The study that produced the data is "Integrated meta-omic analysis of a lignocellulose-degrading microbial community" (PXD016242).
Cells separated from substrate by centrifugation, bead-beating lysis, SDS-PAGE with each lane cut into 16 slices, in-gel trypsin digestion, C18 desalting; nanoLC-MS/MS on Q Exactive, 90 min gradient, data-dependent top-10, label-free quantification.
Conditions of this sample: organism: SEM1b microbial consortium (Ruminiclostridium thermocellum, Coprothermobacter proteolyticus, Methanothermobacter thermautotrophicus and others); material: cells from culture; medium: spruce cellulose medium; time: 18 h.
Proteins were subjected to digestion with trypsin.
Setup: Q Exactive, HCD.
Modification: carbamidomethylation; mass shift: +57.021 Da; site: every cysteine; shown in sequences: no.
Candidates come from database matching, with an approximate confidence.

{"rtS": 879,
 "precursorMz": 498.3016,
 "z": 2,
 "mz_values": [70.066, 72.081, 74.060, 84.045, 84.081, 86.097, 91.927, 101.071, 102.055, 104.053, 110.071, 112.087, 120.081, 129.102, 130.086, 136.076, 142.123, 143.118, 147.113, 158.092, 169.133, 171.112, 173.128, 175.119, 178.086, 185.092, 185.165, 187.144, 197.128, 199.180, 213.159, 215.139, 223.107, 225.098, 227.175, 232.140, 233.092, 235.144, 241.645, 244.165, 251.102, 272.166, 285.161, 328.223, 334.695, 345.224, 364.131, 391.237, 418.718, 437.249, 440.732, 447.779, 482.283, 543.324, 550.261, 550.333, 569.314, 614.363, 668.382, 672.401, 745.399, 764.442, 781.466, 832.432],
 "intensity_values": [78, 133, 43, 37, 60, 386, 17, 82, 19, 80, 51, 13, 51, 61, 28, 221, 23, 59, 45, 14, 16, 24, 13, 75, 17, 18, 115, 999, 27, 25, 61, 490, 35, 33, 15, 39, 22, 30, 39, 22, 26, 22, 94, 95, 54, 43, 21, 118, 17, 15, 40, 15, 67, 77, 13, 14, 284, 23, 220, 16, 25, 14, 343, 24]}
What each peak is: 175.119 y1 +R, 232.140 y2 +G, 345.224 y3 +L, 482.283 y4 +H, 241.645 y4++, 569.314 y5 +S, 285.161 y5++, 668.382 y6 +V, 334.695 y6++, 781.466 y7 +L, 391.237 y7++, 447.779 y8++ +I, 215.139 b2 +TI, 328.223 b3 +L, 158.092 y1-NH3, 764.442 y7-NH3, 197.128 b2-H2O, 74.060 a1, 187.144 a2, 143.118 internal LG-CO, 171.112 internal LG, 185.165 internal LV-CO, 199.180 internal IL-CO, 213.159 internal LV, 225.098 internal SH, 227.175 internal IL, 437.249 internal LVSH, 72.081 imm(V), 86.097 imm(L/I), 110.071 imm(H), 112.087 imm(R-NH3)
Assignment: TILVSHLGR (probable)
Modifications: none; Bonds covered: 8 of 8; Observed mass: 994.589 Da; Order not shown by the fragments: none